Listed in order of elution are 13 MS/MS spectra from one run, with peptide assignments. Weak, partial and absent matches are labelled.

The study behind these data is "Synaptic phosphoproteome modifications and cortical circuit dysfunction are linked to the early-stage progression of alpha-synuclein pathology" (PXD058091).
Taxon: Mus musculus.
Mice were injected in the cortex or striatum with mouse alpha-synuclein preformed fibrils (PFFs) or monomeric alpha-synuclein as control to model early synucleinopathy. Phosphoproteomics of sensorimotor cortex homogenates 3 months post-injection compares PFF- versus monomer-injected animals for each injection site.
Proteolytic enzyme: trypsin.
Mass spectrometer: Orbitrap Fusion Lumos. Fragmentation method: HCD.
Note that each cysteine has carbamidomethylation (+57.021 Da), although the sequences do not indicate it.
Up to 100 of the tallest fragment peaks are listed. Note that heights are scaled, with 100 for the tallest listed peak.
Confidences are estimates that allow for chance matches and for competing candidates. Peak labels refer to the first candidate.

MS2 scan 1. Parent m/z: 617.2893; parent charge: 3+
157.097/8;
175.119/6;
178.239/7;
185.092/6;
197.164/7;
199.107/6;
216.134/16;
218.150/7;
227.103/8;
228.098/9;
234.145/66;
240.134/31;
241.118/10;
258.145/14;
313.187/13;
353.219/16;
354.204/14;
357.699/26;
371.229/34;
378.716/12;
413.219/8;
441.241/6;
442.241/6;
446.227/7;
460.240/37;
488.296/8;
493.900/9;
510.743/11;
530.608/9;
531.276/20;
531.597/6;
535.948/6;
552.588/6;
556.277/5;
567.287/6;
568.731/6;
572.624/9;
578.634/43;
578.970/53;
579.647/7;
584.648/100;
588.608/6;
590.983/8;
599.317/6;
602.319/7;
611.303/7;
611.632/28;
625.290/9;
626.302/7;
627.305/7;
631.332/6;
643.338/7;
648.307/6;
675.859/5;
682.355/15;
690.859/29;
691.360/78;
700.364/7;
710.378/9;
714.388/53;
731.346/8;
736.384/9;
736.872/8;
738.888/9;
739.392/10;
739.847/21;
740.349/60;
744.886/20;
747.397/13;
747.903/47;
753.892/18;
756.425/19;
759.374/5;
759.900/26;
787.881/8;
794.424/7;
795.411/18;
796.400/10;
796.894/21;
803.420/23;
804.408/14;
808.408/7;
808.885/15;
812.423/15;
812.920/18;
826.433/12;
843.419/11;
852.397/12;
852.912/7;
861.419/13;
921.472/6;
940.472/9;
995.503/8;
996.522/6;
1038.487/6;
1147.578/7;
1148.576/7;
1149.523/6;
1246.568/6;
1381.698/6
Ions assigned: {"y6": 714.388, "y6²⁺": 357.699, "y13-H3PO4²⁺": 753.892, "y14-H3PO4²⁺": 804.408, "y7": 843.419, "b3-H2O": 228.098, "y12-H3PO4²⁺": 710.378, "y4": 488.296, "y7-H2O²⁺": 413.219, "b10-H3PO4": 1038.487, "y5-H2O": 599.317, "b10²⁺": 568.731, "y1": 175.119, "y12²⁺": 759.374, "y11²⁺": 675.859}
Suggested sequence: GSTSS[+79.9663]TRLHEPEKNAR
Match probability: 80%
Alternative assignments: GSTSST[+79.9663]RLHEPEKNAR (10%)

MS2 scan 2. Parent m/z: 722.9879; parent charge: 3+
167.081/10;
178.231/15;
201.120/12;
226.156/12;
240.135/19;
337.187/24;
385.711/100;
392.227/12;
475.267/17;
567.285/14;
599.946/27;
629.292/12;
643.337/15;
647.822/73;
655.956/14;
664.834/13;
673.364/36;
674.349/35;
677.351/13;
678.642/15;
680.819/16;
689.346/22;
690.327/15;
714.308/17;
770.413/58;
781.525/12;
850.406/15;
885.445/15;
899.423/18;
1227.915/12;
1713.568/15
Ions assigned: {"y7²⁺": 385.711, "y13²⁺": 647.822, "y7": 770.413, "y6": 673.364, "y6²⁺": 337.187, "y14-H3PO4²⁺": 689.346, "precursor-H3PO4³⁺": 690.327, "int. PK": 226.156}
Suggested sequence: TTPS[+79.9663]PKT[+79.9663]PPGSGEPPKSGER
Match probability: 25%
Alternative assignments: TT[+79.9663]PSPKT[+79.9663]PPGSGEPPKSGER (20%); T[+79.9663]TPSPKT[+79.9663]PPGSGEPPKSGER (5%); TT[+79.9663]PS[+79.9663]PKTPPGSGEPPKSGER (5%)

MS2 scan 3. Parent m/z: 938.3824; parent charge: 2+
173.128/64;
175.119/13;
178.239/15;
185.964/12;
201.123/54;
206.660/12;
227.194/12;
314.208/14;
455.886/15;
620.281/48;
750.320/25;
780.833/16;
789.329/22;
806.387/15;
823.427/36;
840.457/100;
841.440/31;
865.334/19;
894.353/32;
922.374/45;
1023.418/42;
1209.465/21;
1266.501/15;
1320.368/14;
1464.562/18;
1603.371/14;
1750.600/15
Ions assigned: {"a2": 173.128, "b2": 201.123, "y9": 922.374, "y10": 1023.418, "y7": 750.320, "y16-H3PO4²⁺": 789.329, "y12": 1209.465, "y15-H3PO4": 1464.562, "y13": 1266.501, "b3": 314.208}
Suggested sequence: TVLES[+79.9663]GGETGDGDNDTTK
Match probability: 90%
Calculated mass: 1874.7419 Da
Precursor error: +4.5 ppm
Protein's organism: Mus musculus

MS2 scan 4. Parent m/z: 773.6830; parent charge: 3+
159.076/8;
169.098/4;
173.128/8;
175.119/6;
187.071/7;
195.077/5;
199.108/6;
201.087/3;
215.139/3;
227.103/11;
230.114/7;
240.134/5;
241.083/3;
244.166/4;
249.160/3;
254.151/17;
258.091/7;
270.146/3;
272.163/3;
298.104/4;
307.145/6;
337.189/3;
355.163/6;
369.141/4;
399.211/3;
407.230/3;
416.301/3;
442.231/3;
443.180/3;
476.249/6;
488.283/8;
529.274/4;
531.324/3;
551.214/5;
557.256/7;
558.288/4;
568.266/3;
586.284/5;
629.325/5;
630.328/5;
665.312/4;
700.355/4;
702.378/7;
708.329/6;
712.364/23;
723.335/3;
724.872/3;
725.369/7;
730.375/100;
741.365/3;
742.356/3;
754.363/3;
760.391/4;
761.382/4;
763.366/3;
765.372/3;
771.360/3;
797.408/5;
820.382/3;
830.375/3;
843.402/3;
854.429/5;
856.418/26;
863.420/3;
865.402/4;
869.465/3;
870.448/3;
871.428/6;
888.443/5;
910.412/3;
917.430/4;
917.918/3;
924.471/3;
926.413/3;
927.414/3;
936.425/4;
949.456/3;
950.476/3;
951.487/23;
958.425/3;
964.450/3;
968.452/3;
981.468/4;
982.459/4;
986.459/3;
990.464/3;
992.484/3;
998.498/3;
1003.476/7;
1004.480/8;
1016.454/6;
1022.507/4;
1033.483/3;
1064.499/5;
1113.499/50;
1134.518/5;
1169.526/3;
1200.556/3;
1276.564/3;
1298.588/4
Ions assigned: {"y8 iso1": 1004.480, "y8": 1003.476, "y7-NH3": 871.428, "y7": 888.443, "y5-NH3": 629.325, "y9": 1134.518, "y6": 760.391, "b6": 700.355, "y4": 531.324, "y7-H2O": 870.448, "a2": 215.139, "y8-NH3": 986.459, "y3": 416.301, "b7²⁺": 407.230, "b8-H2O": 924.471}
Suggested sequence: LEKQNSLEY[+79.9663]MDQNDDRLK
Match probability: 70%
Alternative assignments: LEKQNS[+79.9663]LEYMDQNDDRLK (20%)
Protein's organism: Mus musculus
Another precursor seems to contribute: ASLYPCPETPQER (2+, m/z 774.36): b2 159.076, y1 175.119, y4 529.274, y7 856.418, y9 1113.499, y10 1276.564

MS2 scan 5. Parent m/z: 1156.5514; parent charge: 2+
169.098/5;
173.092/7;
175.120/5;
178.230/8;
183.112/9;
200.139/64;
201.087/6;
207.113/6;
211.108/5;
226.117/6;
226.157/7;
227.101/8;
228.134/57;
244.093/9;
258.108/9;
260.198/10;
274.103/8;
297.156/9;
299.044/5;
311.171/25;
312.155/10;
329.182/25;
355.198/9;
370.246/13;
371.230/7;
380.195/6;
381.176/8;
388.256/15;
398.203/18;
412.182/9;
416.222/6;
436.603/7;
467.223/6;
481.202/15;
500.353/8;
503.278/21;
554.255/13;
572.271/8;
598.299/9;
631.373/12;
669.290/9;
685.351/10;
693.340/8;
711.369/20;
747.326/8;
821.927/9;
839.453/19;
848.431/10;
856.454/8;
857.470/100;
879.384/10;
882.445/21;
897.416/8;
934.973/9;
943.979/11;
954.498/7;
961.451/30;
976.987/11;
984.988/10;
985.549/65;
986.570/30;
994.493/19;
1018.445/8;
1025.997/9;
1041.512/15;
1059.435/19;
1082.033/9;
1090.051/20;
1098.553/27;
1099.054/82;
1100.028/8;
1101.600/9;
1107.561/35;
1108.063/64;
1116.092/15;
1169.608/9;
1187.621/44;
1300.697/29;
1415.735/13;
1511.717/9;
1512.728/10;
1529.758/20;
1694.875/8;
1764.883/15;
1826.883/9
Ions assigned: {"y7": 857.470, "y8": 985.549, "precursor-H3PO4²⁺ iso1": 1108.063, "a2": 200.139, "b2": 228.134, "y10": 1187.621, "precursor-H3PO4²⁺": 1107.561, "y11": 1300.697, "b3": 329.182, "b3-H2O": 311.171, "y4": 503.278, "y13": 1529.758, "int. PEKDQL": 711.369, "y7-H2O": 839.453, "b4-H2O": 398.203, "y3": 388.256, "y3-H2O": 370.246, "y12": 1415.735, "y5": 631.373, "b7-H3PO4": 685.351, "y13-NH3": 1512.728, "b3-NH3": 312.155, "y2": 260.198, "int. KPE": 355.198, "int. DQ": 244.093, "y14²⁺": 821.927, "b17-H3PO4": 1826.883, "y10-H2O": 1169.608, "int. PE": 227.101, "b18-NH3²⁺": 1018.445, "y15-H3PO4²⁺": 856.454, "b6-H3PO4": 572.271, "y3-NH3": 371.230, "b4": 416.222, "b2-NH3": 211.108}
Suggested sequence: NLTSSS[+79.9663]LNDISDKPEKDQLK
Match probability: 65%
Alternative assignments: NLTS[+79.9663]SSLNDISDKPEKDQLK (20%); NLTSS[+79.9663]SLNDISDKPEKDQLK (15%)
Protein's organism: Mus musculus

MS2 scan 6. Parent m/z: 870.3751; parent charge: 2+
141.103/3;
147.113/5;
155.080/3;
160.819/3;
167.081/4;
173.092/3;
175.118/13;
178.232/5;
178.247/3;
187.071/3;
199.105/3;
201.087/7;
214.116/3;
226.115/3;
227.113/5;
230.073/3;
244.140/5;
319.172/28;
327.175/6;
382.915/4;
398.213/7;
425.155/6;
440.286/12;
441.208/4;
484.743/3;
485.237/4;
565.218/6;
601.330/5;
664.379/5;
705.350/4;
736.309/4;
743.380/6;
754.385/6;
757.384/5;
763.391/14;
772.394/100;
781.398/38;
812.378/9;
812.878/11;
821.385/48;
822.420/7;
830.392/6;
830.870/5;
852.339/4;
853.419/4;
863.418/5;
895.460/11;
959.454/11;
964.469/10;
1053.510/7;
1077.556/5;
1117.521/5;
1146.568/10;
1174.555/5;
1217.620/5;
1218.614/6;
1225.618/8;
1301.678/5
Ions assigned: {"precursor-H3PO4²⁺": 821.385, "y3": 319.172, "y1": 175.118, "y12-H3PO4": 1146.568, "y10": 964.469, "b4-H3PO4": 398.213, "y13-H3PO4 iso1": 1218.614, "b5-H3PO4": 565.218, "b3-H3PO4": 327.175, "b3": 425.155, "y9": 863.418, "y11": 1077.556, "b2": 244.140, "y13-H3PO4": 1217.620, "b2-NH3": 227.113, "y7": 705.350}
Suggested sequence: SRT[+79.9663]AS[+79.9663]LTSAASIDGSR
Match probability: 85%
Alternative assignments: S[+79.9663]RTAS[+79.9663]LTSAASIDGSR (10%)
Calculated mass: 1738.7288 Da
Precursor error: +3.9 ppm
Protein's organism: Mus musculus

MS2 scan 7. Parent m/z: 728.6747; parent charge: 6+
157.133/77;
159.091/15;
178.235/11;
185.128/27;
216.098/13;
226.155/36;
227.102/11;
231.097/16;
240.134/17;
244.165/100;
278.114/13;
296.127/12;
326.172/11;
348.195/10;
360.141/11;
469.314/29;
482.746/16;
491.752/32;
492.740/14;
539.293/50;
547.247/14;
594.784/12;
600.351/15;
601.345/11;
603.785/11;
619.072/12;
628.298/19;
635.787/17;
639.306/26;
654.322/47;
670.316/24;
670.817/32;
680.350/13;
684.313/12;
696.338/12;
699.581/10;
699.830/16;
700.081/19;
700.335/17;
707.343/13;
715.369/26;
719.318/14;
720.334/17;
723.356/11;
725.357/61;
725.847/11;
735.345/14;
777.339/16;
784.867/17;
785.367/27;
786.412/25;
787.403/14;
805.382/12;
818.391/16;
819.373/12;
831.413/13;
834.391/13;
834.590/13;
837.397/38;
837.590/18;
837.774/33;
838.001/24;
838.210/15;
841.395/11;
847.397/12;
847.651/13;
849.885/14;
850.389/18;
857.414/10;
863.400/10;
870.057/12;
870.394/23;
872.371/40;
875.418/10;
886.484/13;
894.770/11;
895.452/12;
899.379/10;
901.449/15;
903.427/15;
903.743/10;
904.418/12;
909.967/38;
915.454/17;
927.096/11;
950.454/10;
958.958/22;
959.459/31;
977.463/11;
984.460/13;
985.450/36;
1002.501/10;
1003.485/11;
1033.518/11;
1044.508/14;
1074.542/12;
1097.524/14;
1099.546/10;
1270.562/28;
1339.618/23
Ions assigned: {"y16-H3PO4²⁺": 909.967, "y16²⁺ iso1": 959.459, "b11²⁺": 639.306, "y16²⁺": 958.958, "b6": 735.345, "b12²⁺": 719.318, "b9²⁺": 547.247, "y8": 886.484, "b10-H2O²⁺": 594.784, "b10²⁺": 603.785, "precursor-NH3⁶⁺": 725.847, "y26³⁺": 977.463, "b16²⁺": 899.379, "y16-NH3²⁺": 950.454, "y22³⁺": 857.414}
Suggested sequence: QRPHESPCTLACDTSGPEVSQIPCRPQPQS[+79.9663]PLGSQEKK
Match probability: 55%

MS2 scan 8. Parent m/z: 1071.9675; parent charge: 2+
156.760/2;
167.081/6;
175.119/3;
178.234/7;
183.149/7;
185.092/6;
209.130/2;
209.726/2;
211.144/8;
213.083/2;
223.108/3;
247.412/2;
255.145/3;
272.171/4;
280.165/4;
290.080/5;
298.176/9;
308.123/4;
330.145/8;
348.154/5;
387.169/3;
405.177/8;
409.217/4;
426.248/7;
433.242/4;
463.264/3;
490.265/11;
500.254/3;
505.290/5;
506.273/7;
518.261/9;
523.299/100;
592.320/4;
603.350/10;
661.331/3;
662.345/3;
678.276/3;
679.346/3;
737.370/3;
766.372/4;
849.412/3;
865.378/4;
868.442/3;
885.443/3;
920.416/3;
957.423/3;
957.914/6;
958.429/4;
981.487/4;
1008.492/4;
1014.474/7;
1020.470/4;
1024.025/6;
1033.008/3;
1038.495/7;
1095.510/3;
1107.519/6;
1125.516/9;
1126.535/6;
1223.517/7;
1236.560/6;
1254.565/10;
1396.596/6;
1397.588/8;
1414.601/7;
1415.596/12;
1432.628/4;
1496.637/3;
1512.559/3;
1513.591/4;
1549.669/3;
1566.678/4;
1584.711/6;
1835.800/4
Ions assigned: {"y5": 523.299, "y14-H3PO4 iso1": 1415.596, "a5": 490.265, "y13-H3PO4": 1254.565, "b5": 518.261, "b3": 298.176, "y12-H3PO4": 1125.516, "int. PSYG": 405.177, "int. PSY-H2O": 330.145, "b2": 211.144, "y14-H3PO4": 1414.601, "y4": 426.248, "a2": 183.149, "y12": 1223.517, "y5-NH3": 506.273, "y11-H3PO4": 1038.495, "int. PS-H2O": 167.081, "y16-H3PO4": 1584.711, "int. PS": 185.092, "int. CE": 290.080, "int. PSY": 348.154, "int. SYG": 308.123, "y2": 272.171, "y6-H3PO4": 592.320, "b3-H2O": 280.165, "y10-H3PO4": 981.487, "y4-NH3": 409.217, "b8": 920.416, "y7-H3PO4": 679.346, "y1": 175.119, "y2-NH3": 255.145, "b5-H2O": 500.254}
Suggested sequence: LPSYGLCESGNTSSS[+79.9663]PPGPR
Match probability: 95%
Calculated mass: 2141.9089 Da
Precursor error: +5.4 ppm
Protein's organism: Mus musculus

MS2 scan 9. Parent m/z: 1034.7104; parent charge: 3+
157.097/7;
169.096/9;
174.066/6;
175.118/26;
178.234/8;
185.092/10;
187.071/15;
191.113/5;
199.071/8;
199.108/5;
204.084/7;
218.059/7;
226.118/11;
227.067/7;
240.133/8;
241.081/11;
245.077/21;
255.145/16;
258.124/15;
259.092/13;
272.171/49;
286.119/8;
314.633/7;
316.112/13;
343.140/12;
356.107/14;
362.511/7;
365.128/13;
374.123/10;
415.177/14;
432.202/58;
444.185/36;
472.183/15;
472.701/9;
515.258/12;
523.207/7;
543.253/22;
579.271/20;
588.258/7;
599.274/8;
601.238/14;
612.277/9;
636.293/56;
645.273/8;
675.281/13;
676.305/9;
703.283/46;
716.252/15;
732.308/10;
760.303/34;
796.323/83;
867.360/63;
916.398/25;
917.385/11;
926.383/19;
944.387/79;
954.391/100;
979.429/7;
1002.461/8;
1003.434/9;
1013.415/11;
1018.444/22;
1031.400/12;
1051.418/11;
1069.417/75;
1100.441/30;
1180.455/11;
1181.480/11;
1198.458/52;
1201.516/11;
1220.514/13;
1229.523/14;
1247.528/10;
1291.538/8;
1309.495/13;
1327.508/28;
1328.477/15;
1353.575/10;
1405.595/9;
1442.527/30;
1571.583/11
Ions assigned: {"y8": 954.391, "y6": 796.323, "b9": 944.387, "y9": 1069.417, "y7": 867.360, "y3": 432.202, "y5": 636.293, "y10": 1198.458, "y2": 272.171, "b6": 703.283, "b4": 444.185, "b7": 760.303, "b11-H3PO4": 1100.441, "y12": 1442.527, "y11": 1327.508, "y1": 175.118, "a9": 916.398, "b5": 543.253, "int. ED": 245.077, "y4": 579.271, "b9-H2O": 926.383, "y2-NH3": 255.145, "int. GE": 187.071, "y3-NH3": 415.177, "int. GEE": 316.112, "y11-H2O": 1309.495, "int. EE": 259.092, "int. CGF": 365.128, "b6-H2O²⁺": 343.140, "a5": 515.258, "y13": 1571.583, "int. EE-H2O": 241.081, "y9-H2O": 1051.418, "y10-H2O": 1180.455, "b10-H3PO4": 1013.415, "a7": 732.308, "int. PS": 185.092, "b9²⁺": 472.701, "int. CG": 218.059, "int. PS-CO": 157.097, "int. ED-H2O": 227.067}
Suggested sequence: DGDRVCGPSS[+79.9663]SFGEEDEEDSACGFCPR
Match probability: 60%
Alternative assignments: DGDRVCGPSSS[+79.9663]FGEEDEEDSACGFCPR (35%)
Protein's organism: Mus musculus

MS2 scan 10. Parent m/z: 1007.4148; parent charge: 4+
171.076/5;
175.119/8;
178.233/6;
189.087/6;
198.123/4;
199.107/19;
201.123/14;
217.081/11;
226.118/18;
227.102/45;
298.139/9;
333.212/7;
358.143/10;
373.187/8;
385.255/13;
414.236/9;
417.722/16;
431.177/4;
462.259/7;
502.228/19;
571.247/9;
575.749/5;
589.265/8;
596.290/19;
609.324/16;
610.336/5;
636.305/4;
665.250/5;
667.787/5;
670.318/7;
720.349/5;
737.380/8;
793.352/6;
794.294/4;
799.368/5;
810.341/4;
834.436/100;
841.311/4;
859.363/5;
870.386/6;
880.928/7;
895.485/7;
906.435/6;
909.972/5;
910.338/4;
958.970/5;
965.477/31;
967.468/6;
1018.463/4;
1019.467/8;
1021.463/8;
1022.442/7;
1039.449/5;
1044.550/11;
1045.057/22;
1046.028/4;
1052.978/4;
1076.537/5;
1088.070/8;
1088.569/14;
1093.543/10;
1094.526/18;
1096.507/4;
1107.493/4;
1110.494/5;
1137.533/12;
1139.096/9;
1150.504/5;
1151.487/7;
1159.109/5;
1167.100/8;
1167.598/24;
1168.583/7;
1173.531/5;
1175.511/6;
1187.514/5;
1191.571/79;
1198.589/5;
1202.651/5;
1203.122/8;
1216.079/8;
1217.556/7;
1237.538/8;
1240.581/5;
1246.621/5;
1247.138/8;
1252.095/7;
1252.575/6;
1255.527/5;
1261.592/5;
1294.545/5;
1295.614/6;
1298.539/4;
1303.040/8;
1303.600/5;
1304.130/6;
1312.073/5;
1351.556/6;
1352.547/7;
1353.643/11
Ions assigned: {"y7": 834.436, "y10": 1191.571, "y8": 965.477, "y10²⁺": 596.290, "int. PQFE": 502.228, "b4-NH3²⁺": 199.107, "y9": 1094.526, "y5": 609.324, "y7²⁺": 417.722, "a2": 201.123, "int. PEM": 358.143, "b4": 414.236, "int. PQF": 373.187, "int. PQFES": 589.265, "y6": 737.380, "y4": 462.259, "y3": 333.212, "y20-H3PO4²⁺": 1110.494, "y19-H3PO4²⁺": 1052.978, "y18²⁺": 1018.463}
Suggested sequence: DLKGPS[+79.9663]SQEDESGGLEDS[+79.9663]PDRGACSTPEMPQFESVK
Match probability: 35%
Alternative assignments: DLKGPSS[+79.9663]QEDESGGLEDS[+79.9663]PDRGACSTPEMPQFESVK (30%); DLKGPSSQEDES[+79.9663]GGLEDS[+79.9663]PDRGACSTPEMPQFESVK (15%)

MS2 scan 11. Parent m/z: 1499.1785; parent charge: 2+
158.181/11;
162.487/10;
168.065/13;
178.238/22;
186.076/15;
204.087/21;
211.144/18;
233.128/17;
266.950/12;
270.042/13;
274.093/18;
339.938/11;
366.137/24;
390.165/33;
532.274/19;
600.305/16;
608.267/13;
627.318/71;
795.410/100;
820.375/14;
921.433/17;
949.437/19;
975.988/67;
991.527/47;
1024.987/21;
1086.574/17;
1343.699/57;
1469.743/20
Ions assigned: {"y9": 795.410, "y7": 627.318, "y22-H3PO4²⁺": 975.988, "y15": 1343.699, "y11": 991.527, "int. PYE": 390.165, "y22²⁺": 1024.987, "y17-H3PO4": 1469.743, "b8": 949.437, "int. PL": 211.144, "a8": 921.433, "b7": 820.375}
Suggested sequence: EGYPLPYEPPATDGS[+79.9663]PGPTPVPAPGPGSGR
Match probability: 60%

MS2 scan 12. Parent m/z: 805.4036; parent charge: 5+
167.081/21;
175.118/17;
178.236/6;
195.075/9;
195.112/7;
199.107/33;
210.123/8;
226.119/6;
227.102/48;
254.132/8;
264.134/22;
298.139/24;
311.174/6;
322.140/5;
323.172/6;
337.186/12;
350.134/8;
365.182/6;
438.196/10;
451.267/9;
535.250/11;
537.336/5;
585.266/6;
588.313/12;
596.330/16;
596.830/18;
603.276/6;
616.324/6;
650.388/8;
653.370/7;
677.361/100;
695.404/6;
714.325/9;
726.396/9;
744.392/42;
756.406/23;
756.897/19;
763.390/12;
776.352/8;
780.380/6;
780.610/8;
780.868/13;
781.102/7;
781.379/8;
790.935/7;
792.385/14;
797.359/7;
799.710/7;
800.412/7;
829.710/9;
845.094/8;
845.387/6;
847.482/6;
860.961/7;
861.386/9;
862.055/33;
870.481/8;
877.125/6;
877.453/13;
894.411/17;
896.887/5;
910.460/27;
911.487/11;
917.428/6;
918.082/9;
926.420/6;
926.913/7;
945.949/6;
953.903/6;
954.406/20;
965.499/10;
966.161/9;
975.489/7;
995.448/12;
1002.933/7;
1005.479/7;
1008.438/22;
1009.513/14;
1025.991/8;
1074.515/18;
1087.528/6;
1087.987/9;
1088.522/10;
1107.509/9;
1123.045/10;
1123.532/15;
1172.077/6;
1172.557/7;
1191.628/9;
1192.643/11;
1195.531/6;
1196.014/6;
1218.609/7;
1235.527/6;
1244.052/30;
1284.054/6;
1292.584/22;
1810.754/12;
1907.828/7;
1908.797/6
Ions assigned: {"b14²⁺": 744.392, "y7-NH3": 756.406, "y18²⁺": 1074.515, "y1": 175.118, "y19²⁺": 1123.045, "y17²⁺": 1025.991, "y20³⁺": 781.379, "y8": 870.481, "b14-H3PO4²⁺": 695.404}
Suggested sequence: GPGS[+79.9663]PVKVIHQPPLPPPPPPYNHPHQFCPPGSMLLR
Match probability: 60%

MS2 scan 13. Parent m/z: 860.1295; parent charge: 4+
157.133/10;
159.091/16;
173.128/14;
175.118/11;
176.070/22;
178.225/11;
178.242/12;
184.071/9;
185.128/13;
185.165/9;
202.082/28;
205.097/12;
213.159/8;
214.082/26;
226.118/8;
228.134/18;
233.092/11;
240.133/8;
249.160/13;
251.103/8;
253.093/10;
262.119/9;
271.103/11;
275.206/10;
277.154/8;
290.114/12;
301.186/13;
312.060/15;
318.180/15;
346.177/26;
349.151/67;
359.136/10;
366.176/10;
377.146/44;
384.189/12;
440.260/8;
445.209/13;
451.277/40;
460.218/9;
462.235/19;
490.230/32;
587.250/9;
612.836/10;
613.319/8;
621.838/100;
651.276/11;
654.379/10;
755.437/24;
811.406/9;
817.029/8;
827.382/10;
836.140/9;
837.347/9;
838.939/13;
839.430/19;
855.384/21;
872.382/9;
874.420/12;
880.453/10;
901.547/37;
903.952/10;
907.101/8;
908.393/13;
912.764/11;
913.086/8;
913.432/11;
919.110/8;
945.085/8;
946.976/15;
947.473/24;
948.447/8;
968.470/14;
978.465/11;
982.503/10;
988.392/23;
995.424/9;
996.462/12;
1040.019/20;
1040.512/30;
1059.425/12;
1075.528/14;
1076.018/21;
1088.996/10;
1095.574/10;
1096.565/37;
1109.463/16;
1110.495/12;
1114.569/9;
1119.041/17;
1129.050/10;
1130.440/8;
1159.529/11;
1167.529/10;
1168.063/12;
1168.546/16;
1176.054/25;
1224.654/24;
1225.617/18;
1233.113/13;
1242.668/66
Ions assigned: {"y10²⁺": 621.838, "y10": 1242.668, "b4-H3PO4": 377.146, "y7²⁺": 451.277, "y7": 901.547, "b5-H3PO4": 490.230, "y17-H3PO4²⁺ iso1": 1040.512, "b3-H3PO4": 214.082, "y20-H3PO4²⁺": 1176.054, "y16-H3PO4²⁺ iso1": 947.473, "y10-H2O": 1224.654, "y17-H3PO4²⁺": 1040.019, "y19-H3PO4²⁺": 1119.041, "immonium W": 159.091, "b3": 312.060, "y16-H3PO4²⁺": 946.976, "y18-H3PO4²⁺": 1075.528, "y7³⁺": 301.186, "y14-H3PO4²⁺": 838.939, "y23³⁺": 912.764, "y19-NH3²⁺": 1159.529, "y17²⁺": 1088.996, "y2": 275.206, "y10-H2O²⁺": 612.836, "y10-NH3²⁺": 613.319, "y20³⁺": 817.029}
Suggested sequence: SGS[+79.9663]YLNSSINSAWSEHS[+79.9663]LDPEDIRDELKK
Match probability: 45%
Alternative assignments: S[+79.9663]GSYLNSSINSAWSEHS[+79.9663]LDPEDIRDELKK (25%); SGS[+79.9663]YLNSSINSAWS[+79.9663]EHSLDPEDIRDELKK (5%); S[+79.9663]GSYLNSSINSAWS[+79.9663]EHSLDPEDIRDELKK (5%)
Protein's organism: Mus musculus